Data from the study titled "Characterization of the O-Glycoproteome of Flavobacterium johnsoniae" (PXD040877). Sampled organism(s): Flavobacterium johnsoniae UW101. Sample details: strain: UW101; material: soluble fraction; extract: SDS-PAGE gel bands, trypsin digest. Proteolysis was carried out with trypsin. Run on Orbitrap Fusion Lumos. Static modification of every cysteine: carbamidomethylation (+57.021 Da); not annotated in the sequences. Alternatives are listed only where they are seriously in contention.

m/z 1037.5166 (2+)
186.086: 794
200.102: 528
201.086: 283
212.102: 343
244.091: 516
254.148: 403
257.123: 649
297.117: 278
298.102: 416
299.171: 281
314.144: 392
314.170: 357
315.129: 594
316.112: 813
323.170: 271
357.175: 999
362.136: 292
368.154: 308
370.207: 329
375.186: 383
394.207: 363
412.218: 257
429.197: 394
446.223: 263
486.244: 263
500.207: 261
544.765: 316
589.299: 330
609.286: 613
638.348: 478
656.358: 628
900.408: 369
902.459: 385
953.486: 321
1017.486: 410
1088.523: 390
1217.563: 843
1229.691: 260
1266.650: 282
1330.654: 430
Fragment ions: [(375.186, "y3"), (446.223, "y4"), (316.112, "b3"), (429.197, "b4"), (656.358, "b6"), (1017.486, "b9"), (1088.523, "b10"), (544.765, "b10(2+)"), (1217.563, "b11"), (609.286, "b11(2+)"), (1330.654, "b12"), (357.175, "y3-18"), (298.102, "b3-18"), (638.348, "b6-18"), (900.408, "b8-18"), (953.486, "b9-64"), (1266.650, "b12-64"), (186.086, "int AN"), (200.102, "int AQ"), (201.086, "int AE"), (244.091, "int QD"), (257.123, "int ANA"), (299.171, "int IAN"), (314.144, "int NAQ"), (314.170, "int AEL"), (315.129, "int AQD"), (362.136, "int VM(+15.99)D"), (370.207, "int IANA")]
Matches:
1. EGEIKVM(+15.99)DVAELIANAQDL | 99%
Theoretical neutral mass: 2073.0300 Da
Mass error: -5.5 ppm
Bonds covered: 9 of 18
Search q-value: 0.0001
Order not shown by the fragments: E1-E3, K5-V6, M7-V9, I13-N15, Q17-L19